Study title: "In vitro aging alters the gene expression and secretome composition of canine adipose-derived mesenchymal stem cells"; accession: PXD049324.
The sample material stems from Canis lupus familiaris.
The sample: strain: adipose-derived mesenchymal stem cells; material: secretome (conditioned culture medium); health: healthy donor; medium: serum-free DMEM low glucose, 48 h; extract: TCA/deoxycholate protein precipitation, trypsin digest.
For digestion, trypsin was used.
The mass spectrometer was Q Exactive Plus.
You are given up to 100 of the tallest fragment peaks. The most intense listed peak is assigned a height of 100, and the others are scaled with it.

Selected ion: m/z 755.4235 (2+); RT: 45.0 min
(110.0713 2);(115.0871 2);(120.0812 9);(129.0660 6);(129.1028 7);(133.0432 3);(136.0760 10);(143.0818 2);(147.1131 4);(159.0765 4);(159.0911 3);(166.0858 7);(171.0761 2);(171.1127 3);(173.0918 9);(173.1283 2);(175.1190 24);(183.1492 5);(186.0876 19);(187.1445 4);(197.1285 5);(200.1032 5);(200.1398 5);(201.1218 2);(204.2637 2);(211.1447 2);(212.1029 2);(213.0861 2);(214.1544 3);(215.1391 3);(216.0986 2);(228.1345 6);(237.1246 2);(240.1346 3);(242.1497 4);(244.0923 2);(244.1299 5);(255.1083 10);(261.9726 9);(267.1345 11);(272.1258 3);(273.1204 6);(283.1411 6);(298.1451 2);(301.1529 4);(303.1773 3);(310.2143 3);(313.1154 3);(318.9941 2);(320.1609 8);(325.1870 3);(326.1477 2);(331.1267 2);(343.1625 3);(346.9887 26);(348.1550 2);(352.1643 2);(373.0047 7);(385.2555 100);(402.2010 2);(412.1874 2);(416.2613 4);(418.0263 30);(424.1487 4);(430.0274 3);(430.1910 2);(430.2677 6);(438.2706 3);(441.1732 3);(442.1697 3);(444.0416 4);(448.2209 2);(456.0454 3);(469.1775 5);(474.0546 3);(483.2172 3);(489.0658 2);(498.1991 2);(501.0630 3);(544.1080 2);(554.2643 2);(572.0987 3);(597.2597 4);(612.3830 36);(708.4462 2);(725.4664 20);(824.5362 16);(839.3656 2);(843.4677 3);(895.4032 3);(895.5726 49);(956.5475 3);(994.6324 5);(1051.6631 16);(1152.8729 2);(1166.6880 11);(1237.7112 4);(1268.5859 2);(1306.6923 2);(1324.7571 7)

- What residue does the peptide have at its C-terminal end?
  That is arginine (R).

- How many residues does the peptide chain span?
  The peptide is 15 residues long.

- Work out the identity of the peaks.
  175.12 y1; 186.09 b2; 228.13 internal-GVA; 244.09 internal-ADG; 255.11 b3-H2O; 272.13 internal-DGV; 273.12 b3; 303.18 y2; 310.21 internal-VIP; 326.15 b4-H2O; 331.13 internal-SADG; 343.16 internal-ADGV; 416.26 y3; 438.27 internal-PVLQ; 441.17 b5-H2O; 498.20 b6-H2O; 597.26 b7-H2O; 612.38 y5; 708.45 y6-NH3; 725.47 y6; 824.54 y7; 895.57 y8; 994.63 y9; 1051.66 y10; 1166.69 y11; 1324.76 y13

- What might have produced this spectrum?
  GQSADGVAVIPVLQR (very strong, 99%)

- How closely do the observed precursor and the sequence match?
  The expected m/z is 755.4228, making the error +0.9 ppm.

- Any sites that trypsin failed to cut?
  Missed sites: 0.

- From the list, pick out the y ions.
  y1, y2, y3, y5, y6, y7, y8, y9, y10, y11 and y13.

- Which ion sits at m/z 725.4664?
  The peak at m/z 725.4664 is assigned to y6, which represents the last 6 residues (IPVLQR), charge 1+.